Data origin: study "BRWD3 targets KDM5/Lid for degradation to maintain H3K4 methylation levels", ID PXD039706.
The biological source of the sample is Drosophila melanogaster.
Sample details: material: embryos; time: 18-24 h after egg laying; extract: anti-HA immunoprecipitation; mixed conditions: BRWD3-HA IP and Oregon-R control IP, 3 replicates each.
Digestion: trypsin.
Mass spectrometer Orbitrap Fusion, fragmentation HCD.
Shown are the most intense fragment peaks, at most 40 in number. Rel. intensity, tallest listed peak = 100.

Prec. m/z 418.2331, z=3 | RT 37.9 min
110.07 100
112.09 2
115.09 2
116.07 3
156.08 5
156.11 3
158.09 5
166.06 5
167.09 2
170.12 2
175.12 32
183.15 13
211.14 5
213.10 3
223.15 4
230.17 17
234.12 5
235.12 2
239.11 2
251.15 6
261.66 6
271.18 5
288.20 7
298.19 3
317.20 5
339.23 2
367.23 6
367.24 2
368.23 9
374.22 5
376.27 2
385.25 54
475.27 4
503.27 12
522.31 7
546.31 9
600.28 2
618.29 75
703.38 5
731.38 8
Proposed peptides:
1. (+229.16)-SGEDLHPIR (0.99)
Chemical formula: C51[13C]4H90N15[15N]O17
Explained intensity: 88%
Cleavages seen: 8 of 8
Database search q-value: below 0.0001
Source protein: FAD-dependent oxidoreductase domain-containing protein 1 homolog (l(2)37Bb, Q9VJ10)
Location: 33-41
Stretches of unproven order: none
Explained peaks: 110.07 (H immonium), 112.09 (R-17 immonium), 158.09 (y1-17), 175.12 (y1), 183.15 (internal-PI-28), 211.14 (internal-PI), 223.15 (internal-LH-28), 230.17 (intact tag), 235.12 (internal-HP), 251.15 (internal-LH), 261.66 (y4^2), 271.18 (y2-17), 288.20 (y2), 317.20 (b1), 367.24 (y3-18), 368.23 (y3-17), 374.22 (b2), 385.25 (y3), 475.27 (a3), 503.27 (b3), 522.31 (y4), 600.28 (b4-18), 618.29 (b4), 703.38 (a5), 731.38 (b5)